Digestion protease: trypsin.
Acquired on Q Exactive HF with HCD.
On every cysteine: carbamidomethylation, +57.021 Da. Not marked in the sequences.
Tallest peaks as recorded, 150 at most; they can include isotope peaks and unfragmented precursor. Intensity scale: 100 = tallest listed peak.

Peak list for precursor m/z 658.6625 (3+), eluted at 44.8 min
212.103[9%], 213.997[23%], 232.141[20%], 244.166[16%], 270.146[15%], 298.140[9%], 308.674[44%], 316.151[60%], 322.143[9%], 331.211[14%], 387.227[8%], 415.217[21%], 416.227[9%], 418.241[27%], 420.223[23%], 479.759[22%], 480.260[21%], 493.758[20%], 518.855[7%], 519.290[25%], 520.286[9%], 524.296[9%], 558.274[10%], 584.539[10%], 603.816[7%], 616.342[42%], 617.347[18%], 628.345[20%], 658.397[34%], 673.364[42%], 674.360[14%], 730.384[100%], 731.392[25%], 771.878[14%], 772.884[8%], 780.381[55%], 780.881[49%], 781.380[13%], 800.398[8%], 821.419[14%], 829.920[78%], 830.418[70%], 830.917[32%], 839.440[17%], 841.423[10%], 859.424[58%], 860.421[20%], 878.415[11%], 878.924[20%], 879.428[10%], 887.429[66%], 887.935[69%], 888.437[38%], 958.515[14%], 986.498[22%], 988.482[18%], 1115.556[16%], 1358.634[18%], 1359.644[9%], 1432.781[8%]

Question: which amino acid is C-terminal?
It is arginine (R).

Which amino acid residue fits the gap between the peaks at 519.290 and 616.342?
The peaks are 97.052 apart, matching proline (P) with residue mass 97.053.

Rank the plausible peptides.
K[Lactyl]DVGRPNFEEGGPTSVGR, probable

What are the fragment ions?
212.103 (int(PN)) | 232.141 (y2) | 298.140 (b2-H2O) | 308.674 (y6++) | 316.151 (b2) | 331.211 (y3) | 387.227 (a3) | 415.217 (b3) | 418.241 (y4) | 420.223 (b7++) | 493.758 (b8++) | 519.290 (y5) | 558.274 (b9++) | 616.342 (y6) | 617.347 (y6 M+1) | 628.345 (b5) | 673.364 (y7) | 730.384 (y8) | 731.392 (y8 M+1) | 771.878 (y15-NH3++) | 780.381 (y15++) | 780.881 (y15++ M+1) | 781.380 (y15++ M+2) | 821.419 (b7-H2O) | 829.920 (y16++) | 830.418 (y16++ M+1) | 830.917 (y16++ M+2) | 839.440 (b7) | 841.423 (y9-H2O) | 859.424 (y9) | 860.421 (y9 M+1) | 878.415 (y17-H2O++) | 878.924 (y17-NH3++) | 879.428 (y17-NH3++ M+1) | 887.429 (y17++) | 887.935 (y17++ M+1) | 888.437 (y17++ M+2) | 958.515 (a8) | 986.498 (b8) | 988.482 (y10) | 1115.556 (b9) | 1358.634 (b12) | 1359.644 (b12 M+1)

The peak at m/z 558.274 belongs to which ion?
The ion b9++ gives the peak at m/z 558.274; it corresponds to the first 9 residues (KDVGRPNFE), charge 2+.

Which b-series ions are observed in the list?
b2, b3, b5, b7, b8, b9 and b12.

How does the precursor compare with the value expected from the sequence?
Taking 658.6607 as the calculated m/z, the error equals +2.7 ppm.

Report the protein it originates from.
GRB10-interacting GYF protein 2 (GIGYF2, Q6Y7W6), residues 175 to 192.